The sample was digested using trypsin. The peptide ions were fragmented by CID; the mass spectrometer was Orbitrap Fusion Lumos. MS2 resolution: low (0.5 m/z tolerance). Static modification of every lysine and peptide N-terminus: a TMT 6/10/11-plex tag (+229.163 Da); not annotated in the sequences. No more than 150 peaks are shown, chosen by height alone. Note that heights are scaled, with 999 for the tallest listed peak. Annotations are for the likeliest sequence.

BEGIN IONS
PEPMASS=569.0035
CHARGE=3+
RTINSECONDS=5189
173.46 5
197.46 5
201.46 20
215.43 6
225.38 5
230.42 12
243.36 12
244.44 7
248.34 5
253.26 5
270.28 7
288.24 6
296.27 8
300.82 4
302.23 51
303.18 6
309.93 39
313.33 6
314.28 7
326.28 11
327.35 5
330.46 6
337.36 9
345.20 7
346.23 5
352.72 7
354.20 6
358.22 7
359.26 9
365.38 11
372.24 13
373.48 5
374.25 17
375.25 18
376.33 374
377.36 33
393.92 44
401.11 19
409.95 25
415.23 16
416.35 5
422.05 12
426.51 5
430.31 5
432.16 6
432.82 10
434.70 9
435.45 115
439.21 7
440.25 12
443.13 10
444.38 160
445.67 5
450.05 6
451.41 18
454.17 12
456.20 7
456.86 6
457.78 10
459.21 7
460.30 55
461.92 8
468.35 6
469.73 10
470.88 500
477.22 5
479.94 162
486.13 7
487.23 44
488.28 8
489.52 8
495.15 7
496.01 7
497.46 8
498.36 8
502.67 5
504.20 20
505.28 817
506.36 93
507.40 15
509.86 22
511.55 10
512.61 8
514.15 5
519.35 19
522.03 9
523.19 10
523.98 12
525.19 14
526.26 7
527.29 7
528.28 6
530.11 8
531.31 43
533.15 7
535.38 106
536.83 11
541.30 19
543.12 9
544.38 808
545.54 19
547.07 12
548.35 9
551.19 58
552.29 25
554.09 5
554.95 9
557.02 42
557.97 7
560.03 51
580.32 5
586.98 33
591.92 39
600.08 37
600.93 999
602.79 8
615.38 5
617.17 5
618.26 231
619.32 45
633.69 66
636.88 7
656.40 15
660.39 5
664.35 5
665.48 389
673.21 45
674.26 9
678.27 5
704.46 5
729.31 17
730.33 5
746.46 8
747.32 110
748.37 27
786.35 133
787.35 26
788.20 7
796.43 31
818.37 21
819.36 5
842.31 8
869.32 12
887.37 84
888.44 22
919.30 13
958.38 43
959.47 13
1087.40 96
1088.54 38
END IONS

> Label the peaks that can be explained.
y1 376.33
y1 M+1 377.36
y5++ 409.95
b6-H2O++ 435.45
b6++ 444.38
y6++ 460.30
b7-H2O++ 470.88
b7++ 479.94
y2-H2O 487.23
y2-H2O M+1 488.28
y2 505.28
y2 M+1 506.36
b8-H2O++ 535.38
b8++ 544.38
b3 560.03
b9-H2O++ 591.92
b9++ 600.93
y3 618.26
y3 M+1 619.32
b10++ 665.48
b4 673.21
b4 M+1 674.26
y4 747.32
y4 M+1 748.37
b5 786.35
b5 M+1 787.35
y5 818.37
y5 M+1 819.36
b6 887.37
b6 M+1 888.44
b7 958.38
b7 M+1 959.47
b8 1087.40
b8 M+1 1088.54

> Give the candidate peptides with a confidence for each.
AMQLLTAEIEK
Match confidence: 99%

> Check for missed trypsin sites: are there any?
The peptide contains none.

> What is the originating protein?
KH domain-containing, RNA-binding, signal transduction-associated protein 1 (KHDRBS1, Q07666), residues 121 to 131.

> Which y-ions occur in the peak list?
y1, y2, y3, y4, y5 and y6.

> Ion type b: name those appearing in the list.
b3, b4, b5, b6, b7, b8, b9 and b10.